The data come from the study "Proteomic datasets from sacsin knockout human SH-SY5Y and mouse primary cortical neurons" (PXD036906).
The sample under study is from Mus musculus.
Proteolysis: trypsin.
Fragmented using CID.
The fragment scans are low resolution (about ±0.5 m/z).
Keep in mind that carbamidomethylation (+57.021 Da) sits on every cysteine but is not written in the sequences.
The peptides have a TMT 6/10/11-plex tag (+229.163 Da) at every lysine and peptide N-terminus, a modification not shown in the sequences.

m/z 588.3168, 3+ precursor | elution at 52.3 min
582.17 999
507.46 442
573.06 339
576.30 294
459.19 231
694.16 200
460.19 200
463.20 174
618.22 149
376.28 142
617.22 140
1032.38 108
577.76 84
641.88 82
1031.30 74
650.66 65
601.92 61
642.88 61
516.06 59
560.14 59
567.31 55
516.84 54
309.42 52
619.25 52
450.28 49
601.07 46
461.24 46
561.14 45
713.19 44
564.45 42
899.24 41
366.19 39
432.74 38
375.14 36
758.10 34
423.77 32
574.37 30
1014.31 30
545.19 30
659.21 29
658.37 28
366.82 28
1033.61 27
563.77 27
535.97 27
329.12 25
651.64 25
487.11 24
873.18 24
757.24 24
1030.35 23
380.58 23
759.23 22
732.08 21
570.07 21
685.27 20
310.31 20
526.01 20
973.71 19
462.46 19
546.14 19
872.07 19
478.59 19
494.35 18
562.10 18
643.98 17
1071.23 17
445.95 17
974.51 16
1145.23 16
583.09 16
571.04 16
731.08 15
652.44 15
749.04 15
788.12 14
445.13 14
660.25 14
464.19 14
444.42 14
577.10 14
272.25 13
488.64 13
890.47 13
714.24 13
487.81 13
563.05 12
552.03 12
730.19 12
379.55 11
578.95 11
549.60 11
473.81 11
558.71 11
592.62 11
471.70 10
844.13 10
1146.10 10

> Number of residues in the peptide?
Length: 12 residues.

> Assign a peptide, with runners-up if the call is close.
* VPDTAWDGTQSK [98%]

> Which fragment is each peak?
582.17 = p-H2O^3, 507.46 = b7^2, 694.16 = b11^2, 463.20 = y2, 376.28 = y1, 1032.38 = y7-H2O, 577.76 = b9-H2O^2, 641.88 = b10-H2O^2, 450.28 = b6^2, 713.19 = b5, 432.74 = y6^2, 1014.31 = b7, 329.12 = b1, 464.19 = y2 iso1, 714.24 = b5 iso1